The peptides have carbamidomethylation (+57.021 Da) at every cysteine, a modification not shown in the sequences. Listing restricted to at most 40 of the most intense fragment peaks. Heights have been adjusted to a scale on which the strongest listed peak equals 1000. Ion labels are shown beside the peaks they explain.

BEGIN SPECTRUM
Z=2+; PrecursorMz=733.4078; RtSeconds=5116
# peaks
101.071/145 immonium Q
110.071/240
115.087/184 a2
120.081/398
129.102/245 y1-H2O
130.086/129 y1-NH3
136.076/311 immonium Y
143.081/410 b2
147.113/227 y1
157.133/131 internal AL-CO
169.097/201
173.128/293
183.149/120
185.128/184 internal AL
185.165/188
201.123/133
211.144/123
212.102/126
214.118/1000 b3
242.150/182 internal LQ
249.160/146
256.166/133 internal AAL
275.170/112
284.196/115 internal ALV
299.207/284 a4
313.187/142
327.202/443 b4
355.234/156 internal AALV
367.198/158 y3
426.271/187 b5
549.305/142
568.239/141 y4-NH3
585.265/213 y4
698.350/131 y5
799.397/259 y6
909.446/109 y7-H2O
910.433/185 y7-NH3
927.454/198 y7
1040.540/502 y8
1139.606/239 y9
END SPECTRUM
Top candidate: AAALVLQTIW(diox)GYK (90%)
Precursor error: +2.3 ppm
Share of listed intensity explained: 74%
Cleavages seen: 10 of 12
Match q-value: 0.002
Precursor neutral mass: 1464.801 Da
Residues whose order the peaks leave open: G11-Y12

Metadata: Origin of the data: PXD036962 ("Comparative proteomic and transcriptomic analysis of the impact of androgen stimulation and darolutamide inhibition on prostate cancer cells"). The analysed material came from Homo sapiens. Sample details: strain: VCaP; material: prostate cancer cell line. The proteins had been digested by trypsin. For these measurements the instrument was Q Exactive Plus and fragmentation was done by HCD.